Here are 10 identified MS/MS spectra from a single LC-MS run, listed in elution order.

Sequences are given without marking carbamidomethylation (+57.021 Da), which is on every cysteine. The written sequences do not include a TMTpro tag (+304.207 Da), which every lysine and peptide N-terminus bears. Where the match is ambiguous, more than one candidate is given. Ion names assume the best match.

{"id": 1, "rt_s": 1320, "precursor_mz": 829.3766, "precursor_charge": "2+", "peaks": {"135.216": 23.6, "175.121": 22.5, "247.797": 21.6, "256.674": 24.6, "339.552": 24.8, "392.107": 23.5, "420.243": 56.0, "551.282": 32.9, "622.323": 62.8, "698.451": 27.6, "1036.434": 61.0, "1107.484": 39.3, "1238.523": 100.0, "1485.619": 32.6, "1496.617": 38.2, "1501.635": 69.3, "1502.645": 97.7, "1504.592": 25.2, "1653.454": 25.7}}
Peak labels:
* 175.121 = y1 +R
* 1036.434 = y9
* 1107.484 = y10 +A
* 1238.523 = y11 +M
* 420.243 = b1 +D
* 551.282 = b2 +M
* 622.323 = b3 +A
* 392.107 = internal ACC
Possible peptides:
- DMAPSNTACCAR: probable
Molecular formula: C58[13C]7H109N19[15N]2O23S3 | Calculated mass: 1656.7343 Da | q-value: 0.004 | Protein match: Leucine-rich repeat-containing protein 4C (Lrrc4c, Q8C031) | Stretches of unproven order: P4-A11

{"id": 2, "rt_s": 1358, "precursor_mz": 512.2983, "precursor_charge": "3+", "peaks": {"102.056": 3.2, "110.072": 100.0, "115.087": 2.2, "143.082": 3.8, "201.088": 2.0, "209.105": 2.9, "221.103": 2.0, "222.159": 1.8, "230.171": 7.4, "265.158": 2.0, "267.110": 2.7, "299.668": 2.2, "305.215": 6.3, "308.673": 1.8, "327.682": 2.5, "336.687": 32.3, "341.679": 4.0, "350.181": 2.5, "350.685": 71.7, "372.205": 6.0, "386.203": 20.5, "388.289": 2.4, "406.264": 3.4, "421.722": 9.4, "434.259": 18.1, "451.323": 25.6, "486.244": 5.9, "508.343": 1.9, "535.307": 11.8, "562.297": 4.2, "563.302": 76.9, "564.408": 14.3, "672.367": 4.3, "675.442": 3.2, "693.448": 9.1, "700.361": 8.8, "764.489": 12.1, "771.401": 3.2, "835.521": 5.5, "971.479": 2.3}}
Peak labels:
* 451.323 = y1 +K
* 564.408 = y2 +L
* 693.448 = y3 +E
* 764.489 = y4 +A
* 835.521 = y5 +A
* 434.259 = b1 +E
* 563.302 = b2 +E
* 700.361 = b3 +H
* 350.685 = b3++
* 771.401 = b4 +A
* 386.203 = b4++
* 421.722 = b5++ +A
* 971.479 = b6 +E
* 486.244 = b6++
* 675.442 = y3-H2O
* 341.679 = b3-H2O++
* 406.264 = a1
* 535.307 = a2
* 672.367 = a3
* 115.087 = internal AA-CO
* 143.082 = internal AA
* 201.088 = internal AE
* 209.105 = internal HA
* 267.110 = internal EH
* 102.056 = imm(E)
* 110.072 = imm(H)
* 305.215 = cleaved tag
Possible peptides:
- EEHAAELK: secure
Molecular formula: C55[13C]14H113N13[15N]4O21 | Calculated mass: 1533.8648 Da | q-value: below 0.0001 | Protein match: GRIP1-associated protein 1 (Gripap1, Q8VD04) | Stretches of unproven order: none

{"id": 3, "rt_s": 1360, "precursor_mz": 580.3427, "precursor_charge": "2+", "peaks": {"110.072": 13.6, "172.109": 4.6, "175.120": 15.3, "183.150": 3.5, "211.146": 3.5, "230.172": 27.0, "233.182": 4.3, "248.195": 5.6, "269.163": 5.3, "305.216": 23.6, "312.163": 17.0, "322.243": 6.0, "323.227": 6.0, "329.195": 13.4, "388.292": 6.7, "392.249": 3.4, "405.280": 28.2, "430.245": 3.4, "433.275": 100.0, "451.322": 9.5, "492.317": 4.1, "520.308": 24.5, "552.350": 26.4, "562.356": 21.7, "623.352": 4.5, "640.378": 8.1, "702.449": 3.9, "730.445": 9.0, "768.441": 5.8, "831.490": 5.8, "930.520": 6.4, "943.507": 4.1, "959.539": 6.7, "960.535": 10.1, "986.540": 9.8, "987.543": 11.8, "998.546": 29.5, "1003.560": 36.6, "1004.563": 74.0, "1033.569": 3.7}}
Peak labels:
* 175.120 = y1 +R
* 329.195 = y3 +PG
* 430.245 = y4 +T
* 640.378 = y6 +PL
* 768.441 = y8 +GA
* 392.249 = b1 +S
* 520.308 = b3 +GA
* 730.445 = b5 +PL
* 831.490 = b6 +T
* 623.352 = y6-NH3
* 492.317 = a3
* 702.449 = a5
* 305.216 = cleaved tag
Possible peptides:
- SGAPLTPGR: secure
Molecular formula: C44[13C]7H87N13[15N]2O15 | Calculated mass: 1158.6682 Da | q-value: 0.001 | Protein match: Cell death-inducing p53-target protein 1 (Cdip1, Q9DB75) | Stretches of unproven order: G2-A3, P4-L5, P7-G8

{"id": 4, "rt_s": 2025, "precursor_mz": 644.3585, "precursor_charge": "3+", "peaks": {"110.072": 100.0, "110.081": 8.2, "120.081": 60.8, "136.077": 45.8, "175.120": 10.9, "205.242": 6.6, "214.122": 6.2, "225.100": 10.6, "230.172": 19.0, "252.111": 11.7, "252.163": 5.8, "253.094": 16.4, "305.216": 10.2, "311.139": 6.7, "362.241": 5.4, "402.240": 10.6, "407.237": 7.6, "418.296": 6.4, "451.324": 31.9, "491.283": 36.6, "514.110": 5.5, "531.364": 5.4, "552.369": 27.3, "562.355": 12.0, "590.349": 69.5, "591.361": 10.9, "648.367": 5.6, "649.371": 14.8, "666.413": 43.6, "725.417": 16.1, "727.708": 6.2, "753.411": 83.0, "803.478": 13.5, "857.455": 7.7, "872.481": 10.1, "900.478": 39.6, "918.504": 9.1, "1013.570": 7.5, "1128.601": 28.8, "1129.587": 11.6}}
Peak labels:
* 451.324 = y1 +K
* 552.369 = y2 +T
* 666.413 = y3 +N
* 803.478 = y4 +H
* 402.240 = y4++
* 918.504 = y5 +D
* 362.241 = b1 +G
* 491.283 = b2 +E
* 590.349 = b3 +V
* 753.411 = b4 +Y
* 900.478 = b5 +F
* 1013.570 = b6 +I
* 1128.601 = b7 +D
* 562.355 = a3
* 725.417 = a4
* 225.100 = internal DH-CO
* 252.111 = internal HN
* 253.094 = internal DH
* 311.139 = internal YF
* 110.072 = imm(H)
* 120.081 = imm(F)
* 136.077 = imm(Y)
* 305.216 = cleaved tag
Possible peptides:
- GEVYFIDHNTK: secure
Molecular formula: C76[13C]14H137N17[15N]4O25 | Calculated mass: 1930.0446 Da | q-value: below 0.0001 | Stretches of unproven order: none

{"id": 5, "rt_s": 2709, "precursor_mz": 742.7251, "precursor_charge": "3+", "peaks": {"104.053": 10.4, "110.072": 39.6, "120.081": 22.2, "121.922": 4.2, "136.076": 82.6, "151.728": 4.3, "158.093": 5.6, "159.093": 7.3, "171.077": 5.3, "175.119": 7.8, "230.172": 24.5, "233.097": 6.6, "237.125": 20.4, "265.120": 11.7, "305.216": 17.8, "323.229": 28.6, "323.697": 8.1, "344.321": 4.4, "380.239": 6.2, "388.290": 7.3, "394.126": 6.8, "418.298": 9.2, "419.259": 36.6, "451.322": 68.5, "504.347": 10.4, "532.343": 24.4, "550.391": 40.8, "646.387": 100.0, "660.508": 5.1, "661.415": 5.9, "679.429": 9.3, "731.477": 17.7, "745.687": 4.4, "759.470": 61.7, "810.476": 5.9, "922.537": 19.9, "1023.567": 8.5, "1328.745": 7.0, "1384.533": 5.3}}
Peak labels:
* 451.322 = y1 +K
* 550.391 = y2 +V
* 679.429 = y3 +E
* 810.476 = y4 +M
* 419.259 = b1 +N
* 532.343 = b2 +I
* 646.387 = b3 +N
* 759.470 = b4 +I
* 922.537 = b5 +Y
* 504.347 = a2
* 731.477 = a4
* 237.125 = internal YT-CO
* 265.120 = internal YT
* 394.126 = internal YDD
* 104.053 = imm(M)
* 136.076 = imm(Y)
* 305.216 = cleaved tag
Possible peptides:
- NINIYTYDDMEVK: secure
Molecular formula: C87[13C]14H158N18[15N]4O31S | Calculated mass: 2225.1535 Da | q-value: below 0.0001 | Protein match: Stathmin-2 (Stmn2, P55821) | Stretches of unproven order: T6-D9

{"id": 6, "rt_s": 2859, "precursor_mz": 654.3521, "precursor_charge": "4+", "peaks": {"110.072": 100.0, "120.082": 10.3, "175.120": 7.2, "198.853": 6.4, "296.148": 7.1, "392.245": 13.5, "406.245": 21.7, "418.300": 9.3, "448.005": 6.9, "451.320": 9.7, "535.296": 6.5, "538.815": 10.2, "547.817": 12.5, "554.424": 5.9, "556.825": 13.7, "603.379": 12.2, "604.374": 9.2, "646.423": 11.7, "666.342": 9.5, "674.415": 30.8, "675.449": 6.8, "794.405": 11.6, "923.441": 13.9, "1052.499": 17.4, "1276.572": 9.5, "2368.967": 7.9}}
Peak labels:
* 175.120 = y1 +R
* 535.296 = y4 +FVN
* 666.342 = y5 +M
* 794.405 = y6 +Q
* 923.441 = y7 +E
* 1052.499 = y8 +E
* 1276.572 = y10 +SH
* 418.300 = b1 +L
* 603.379 = b3 +QG
* 674.415 = b4 +A
* 406.245 = b5++ +H
* 556.825 = b8++ +LTS
* 547.817 = b8-H2O++
* 646.423 = a4
* 110.072 = imm(H)
* 120.082 = imm(F)
Possible peptides:
- LQGAHLTSILSHEEQMFVNR: secure
Molecular formula: C108[13C]7H185N31[15N]2O34S | Calculated mass: 2613.3658 Da | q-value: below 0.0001 | Protein match: Versican core protein (Vcan, Q62059) | Stretches of unproven order: Q2-G3, L6-S8, S11-H12, F17-N19

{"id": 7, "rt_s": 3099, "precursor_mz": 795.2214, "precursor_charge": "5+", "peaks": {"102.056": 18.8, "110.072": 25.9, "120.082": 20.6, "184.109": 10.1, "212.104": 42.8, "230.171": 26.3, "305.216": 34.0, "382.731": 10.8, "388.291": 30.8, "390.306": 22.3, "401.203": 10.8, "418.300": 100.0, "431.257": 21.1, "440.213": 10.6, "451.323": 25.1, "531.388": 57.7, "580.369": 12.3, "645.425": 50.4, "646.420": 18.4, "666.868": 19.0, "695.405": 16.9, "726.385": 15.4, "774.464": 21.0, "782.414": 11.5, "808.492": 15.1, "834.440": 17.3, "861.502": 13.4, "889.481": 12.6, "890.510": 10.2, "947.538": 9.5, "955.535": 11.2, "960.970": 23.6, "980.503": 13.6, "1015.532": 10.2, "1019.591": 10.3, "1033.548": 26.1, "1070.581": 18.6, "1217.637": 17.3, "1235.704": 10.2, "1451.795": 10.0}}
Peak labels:
* 955.535 = y5
* 1070.581 = y6 +D
* 1217.637 = y7 +F
* 726.385 = y9++ +PH
* 960.970 = y13++
* 980.503 = y19+++
* 418.300 = b1 +I
* 531.388 = b2 +L
* 645.425 = b3 +N
* 774.464 = b4 +E
* 889.481 = b5 +D
* 1033.548 = b7 +GS
* 1015.532 = b7-H2O
* 390.306 = a1
* 861.502 = a5
* 184.109 = internal PN-CO
* 212.104 = internal PN
* 440.213 = internal PNLD
* 695.405 = internal DFK
* 808.492 = internal LDFK
* 1019.591 = internal PNLDFK
* 102.056 = imm(E)
* 110.072 = imm(H)
* 120.082 = imm(F)
* 305.216 = cleaved tag
Possible peptides:
- ILNEDGSPNLDFKPEDQPHFDIKDEF: probable
Molecular formula: C161[13C]21H274N36[15N]6O56 | Calculated mass: 3971.0410 Da | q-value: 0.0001 | Protein match: Neudesin (Nenf, Q9CQ45) | Stretches of unproven order: G6-S7, P8-K13, P14-Q17, P18-H19, I22-F26

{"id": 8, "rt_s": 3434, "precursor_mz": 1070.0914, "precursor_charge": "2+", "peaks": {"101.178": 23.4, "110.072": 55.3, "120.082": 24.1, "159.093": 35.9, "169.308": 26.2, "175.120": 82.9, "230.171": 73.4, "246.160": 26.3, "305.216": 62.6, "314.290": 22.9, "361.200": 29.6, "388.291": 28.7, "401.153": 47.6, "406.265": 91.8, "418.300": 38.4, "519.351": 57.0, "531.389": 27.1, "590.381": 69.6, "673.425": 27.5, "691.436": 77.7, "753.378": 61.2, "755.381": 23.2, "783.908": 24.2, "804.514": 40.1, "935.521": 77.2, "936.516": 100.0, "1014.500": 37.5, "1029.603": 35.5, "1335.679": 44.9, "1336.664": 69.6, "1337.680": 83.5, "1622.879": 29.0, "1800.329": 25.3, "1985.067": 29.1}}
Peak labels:
* 175.120 = y1 +R
* 361.200 = y2 +W
* 935.521 = y7
* 406.265 = b1 +T
* 519.351 = b2 +L
* 590.381 = b3 +A
* 691.436 = b4 +T
* 804.514 = b5 +L
* 673.425 = b4-H2O
* 401.153 = internal PGMD
* 159.093 = imm(W)
* 305.216 = cleaved tag
Possible peptides:
- TLATLPGMDLQYVAWR: secure
Molecular formula: C92[13C]7H156N22[15N]2O26S | Calculated mass: 2138.1519 Da | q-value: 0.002 | Protein match: Protein O-linked-mannose beta-1,4-N-acetylglucosaminyltransferase 2 (Pomgnt2, Q8BW41) | Stretches of unproven order: P6-D9, L10-A14

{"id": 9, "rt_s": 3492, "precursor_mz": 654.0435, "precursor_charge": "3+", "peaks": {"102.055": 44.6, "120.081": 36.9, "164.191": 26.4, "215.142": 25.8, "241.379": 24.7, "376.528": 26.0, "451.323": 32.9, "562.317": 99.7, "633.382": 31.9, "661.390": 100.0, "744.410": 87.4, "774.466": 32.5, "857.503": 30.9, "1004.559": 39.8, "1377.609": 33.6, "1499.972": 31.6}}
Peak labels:
* 744.410 = y6
* 857.503 = y7 +I
* 562.317 = b2 +QE
* 661.390 = b3 +V
* 774.466 = b4 +L
* 1004.559 = b6 +TE
* 633.382 = a3
* 102.055 = imm(E)
Possible peptides:
- QEVLTEVIPMLEVR: probable
Molecular formula: C81[13C]7H151N19[15N]2O26S | Calculated mass: 1959.1035 Da | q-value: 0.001 | Protein match: Syntaxin-binding protein 5 (Stxbp5, Q8K400) | Stretches of unproven order: Q1-E2, T5-E6, P9-R14

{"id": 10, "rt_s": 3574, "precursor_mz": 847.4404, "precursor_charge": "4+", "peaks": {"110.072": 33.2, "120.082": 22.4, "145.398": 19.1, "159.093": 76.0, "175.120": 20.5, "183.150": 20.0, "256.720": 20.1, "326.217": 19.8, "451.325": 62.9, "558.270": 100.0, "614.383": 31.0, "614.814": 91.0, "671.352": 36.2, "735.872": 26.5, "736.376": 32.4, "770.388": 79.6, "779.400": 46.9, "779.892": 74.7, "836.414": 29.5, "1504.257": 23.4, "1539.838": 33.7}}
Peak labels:
* 451.325 = y1 +K
* 614.383 = y2 +Y
* 558.270 = b7++
* 614.814 = b8++ +L
* 671.352 = b9++ +I
* 735.872 = b10++ +E
* 779.400 = b11++ +S
* 736.376 = y9-NH3++
* 770.388 = b11-H2O++
* 110.072 = imm(H)
* 120.082 = imm(F)
* 159.093 = imm(W)
Possible peptides:
- ETGQEHELIESMPLLEWFANNYK: probable
Molecular formula: C141[13C]14H234N32[15N]4O46S | Calculated mass: 3385.7150 Da | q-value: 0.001 | Protein match: Eukaryotic peptide chain release factor subunit 1 (Etf1, Q8BWY3) | Stretches of unproven order: E1-E7, M12-N21

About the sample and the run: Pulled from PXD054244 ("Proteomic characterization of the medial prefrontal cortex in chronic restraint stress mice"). Sample from Mus musculus. Experimental condition: material: medial prefrontal cortex. Proteolytic enzyme: trypsin. Instrument: Orbitrap Fusion Lumos.